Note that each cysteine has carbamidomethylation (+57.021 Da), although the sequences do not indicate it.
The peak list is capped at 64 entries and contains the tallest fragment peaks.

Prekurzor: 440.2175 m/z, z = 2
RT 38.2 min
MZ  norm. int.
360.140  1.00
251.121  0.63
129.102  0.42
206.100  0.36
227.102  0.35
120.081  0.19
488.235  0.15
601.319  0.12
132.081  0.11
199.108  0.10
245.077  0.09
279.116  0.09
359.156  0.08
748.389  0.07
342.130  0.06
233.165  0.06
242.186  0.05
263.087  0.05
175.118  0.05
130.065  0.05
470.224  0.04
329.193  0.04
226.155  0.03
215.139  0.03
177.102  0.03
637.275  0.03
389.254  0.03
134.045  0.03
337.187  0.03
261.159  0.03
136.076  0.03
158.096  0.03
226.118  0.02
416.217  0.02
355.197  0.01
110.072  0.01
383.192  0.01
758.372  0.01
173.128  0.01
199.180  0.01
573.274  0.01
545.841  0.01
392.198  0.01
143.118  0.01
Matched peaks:
120.081	Imm-F
134.045	y1
199.108	PQ(deam)-CO internal
226.155	KP internal
227.102	PQ(deam) internal
233.165	FL-CO internal
242.186	LK internal
245.077	y2-H2O
251.121	a2
261.159	FL internal
263.087	y2
279.116	b2
342.130	y3-H2O
355.197	KPQ(deam) internal
360.140	y3
389.254	FLK internal
392.198	b3
470.224	y4-H2O
488.235	y4
601.319	y5
748.389	y6
Best candidate: MFLKPQ(deam)D (high)
PTMs: deamidation on Q6
Elemental formula: C40H62N8O12S
Precursor mass error: -0.4 ppm
Backbone bonds with an ion: 6 of 6
Protein's organism: Homo sapiens
Measured neutral mass: 878.420 Da
Order not shown by the fragments: none

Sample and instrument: Species: Homo sapiens. MS2 fragmentation method: HCD.